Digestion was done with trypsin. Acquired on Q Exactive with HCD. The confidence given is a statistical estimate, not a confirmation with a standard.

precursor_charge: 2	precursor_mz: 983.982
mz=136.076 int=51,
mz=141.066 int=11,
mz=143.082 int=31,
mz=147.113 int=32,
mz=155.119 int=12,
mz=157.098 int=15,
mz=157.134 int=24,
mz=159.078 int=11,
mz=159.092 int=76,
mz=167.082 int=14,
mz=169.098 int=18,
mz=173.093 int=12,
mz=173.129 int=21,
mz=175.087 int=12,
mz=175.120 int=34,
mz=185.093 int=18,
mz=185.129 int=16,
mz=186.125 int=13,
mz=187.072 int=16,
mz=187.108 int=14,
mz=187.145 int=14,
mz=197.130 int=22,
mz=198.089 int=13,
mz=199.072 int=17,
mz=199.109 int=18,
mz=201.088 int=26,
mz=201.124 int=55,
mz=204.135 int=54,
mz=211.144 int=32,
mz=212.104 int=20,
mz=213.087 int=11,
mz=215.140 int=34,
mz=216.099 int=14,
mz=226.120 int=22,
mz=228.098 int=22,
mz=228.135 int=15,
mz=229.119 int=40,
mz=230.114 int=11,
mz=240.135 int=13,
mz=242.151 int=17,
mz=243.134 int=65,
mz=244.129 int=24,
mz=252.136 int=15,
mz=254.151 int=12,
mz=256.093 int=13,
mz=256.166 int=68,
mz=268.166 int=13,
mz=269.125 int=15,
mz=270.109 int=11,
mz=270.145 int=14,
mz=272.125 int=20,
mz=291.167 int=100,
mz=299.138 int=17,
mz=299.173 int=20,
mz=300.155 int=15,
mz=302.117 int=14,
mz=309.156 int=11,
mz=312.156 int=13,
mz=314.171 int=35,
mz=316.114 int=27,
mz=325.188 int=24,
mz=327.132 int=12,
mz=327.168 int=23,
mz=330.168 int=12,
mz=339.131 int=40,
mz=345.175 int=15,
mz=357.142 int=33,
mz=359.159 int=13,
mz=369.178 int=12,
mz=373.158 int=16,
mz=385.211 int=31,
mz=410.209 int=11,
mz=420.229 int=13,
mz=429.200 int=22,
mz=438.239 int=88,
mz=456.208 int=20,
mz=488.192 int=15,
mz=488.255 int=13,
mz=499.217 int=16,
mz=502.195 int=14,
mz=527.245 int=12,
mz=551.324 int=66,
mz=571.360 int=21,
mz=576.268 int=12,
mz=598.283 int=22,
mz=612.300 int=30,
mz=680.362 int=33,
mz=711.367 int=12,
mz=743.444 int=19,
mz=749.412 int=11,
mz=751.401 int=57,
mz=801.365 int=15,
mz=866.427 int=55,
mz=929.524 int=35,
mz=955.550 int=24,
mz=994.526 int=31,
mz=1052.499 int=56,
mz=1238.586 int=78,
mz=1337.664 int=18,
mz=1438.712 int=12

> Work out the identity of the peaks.
147.113 y1 +K, 204.135 y2 +G, 291.167 y3 +S, 438.239 y4 +F, 551.324 y5 +L, 680.362 y6 +E, 751.401 y7 +A, 866.427 y8 +D, 1052.499 y9 +W, 1238.586 y10 +W, 1337.664 y11 +V, 1438.712 y12 +T, 143.082 b2 +AA, 256.166 b3 +I, 385.211 b4 +E, 186.125 y2-H2O, 187.108 y2-NH3, 420.229 y4-H2O, 612.300 b7-H2O, 711.367 b8-H2O, 312.156 int(IES-H2O), 314.171 int(AIE), 316.114 int(DAE), 330.168 int(IES), 429.200 int(DAEL), 488.192 int(WWD), 502.195 int(WDAE), 159.092 imm W

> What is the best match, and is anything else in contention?
- AAIESGTVWWDAELFSGK, probability 99%

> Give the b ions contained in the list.
b2, b3 and b4.

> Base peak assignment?
Identity of m/z 291.167: y3 - the last 3 residues (SGK), charge 1+.

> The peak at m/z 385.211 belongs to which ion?
The peak at m/z 385.211 belongs to b4, i.e. the first 4 residues (AAIE), charge 1+.

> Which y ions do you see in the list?
y1, y2, y3, y4, y5, y6, y7, y8, y9, y10, y11 and y12.